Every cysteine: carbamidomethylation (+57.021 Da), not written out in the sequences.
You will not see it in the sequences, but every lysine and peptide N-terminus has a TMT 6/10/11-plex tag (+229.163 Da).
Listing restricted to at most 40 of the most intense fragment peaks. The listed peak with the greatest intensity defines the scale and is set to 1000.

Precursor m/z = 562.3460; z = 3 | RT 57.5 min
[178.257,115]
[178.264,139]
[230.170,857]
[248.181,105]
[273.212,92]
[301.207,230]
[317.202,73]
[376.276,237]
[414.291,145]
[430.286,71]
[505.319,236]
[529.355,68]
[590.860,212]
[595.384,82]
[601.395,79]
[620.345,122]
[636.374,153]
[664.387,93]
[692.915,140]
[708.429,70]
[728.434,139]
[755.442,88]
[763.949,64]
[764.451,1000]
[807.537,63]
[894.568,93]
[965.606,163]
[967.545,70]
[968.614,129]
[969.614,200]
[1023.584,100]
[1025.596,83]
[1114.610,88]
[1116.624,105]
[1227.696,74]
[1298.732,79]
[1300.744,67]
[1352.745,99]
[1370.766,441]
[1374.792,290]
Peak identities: 230.170 -> tag ion, 273.212 -> a1, 301.207 -> b1, 376.276 -> y1, 414.291 -> b2, 505.319 -> y2, 590.860 -> b6 2+, 620.345 -> y3, 636.374 -> y6 2+, 692.915 -> y7 2+, 708.429 -> b4
Plausible peptides: {"AIFFKDEK": "near certain, 99%"}
Modifications: only the fixed ones | Formula: C72[13C]12H132N13[15N]3O19 | Monoisotopic mass: 1684.0168 Da | Intensity explained: 37% | Bonds covered: 6 of 7 | Stretches of unproven order: none

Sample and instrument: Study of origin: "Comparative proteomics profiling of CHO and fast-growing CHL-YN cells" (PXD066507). Biological source: Cricetulus griseus. Sample conditions: tmt channels: CHO-K1-IgG cells, CHL-YN-IgG cells, lung tissue (triplicates); fraction: 23. The proteins underwent trypsin digestion. Instrument used: Orbitrap Fusion Lumos. Fragmentation used: HCD.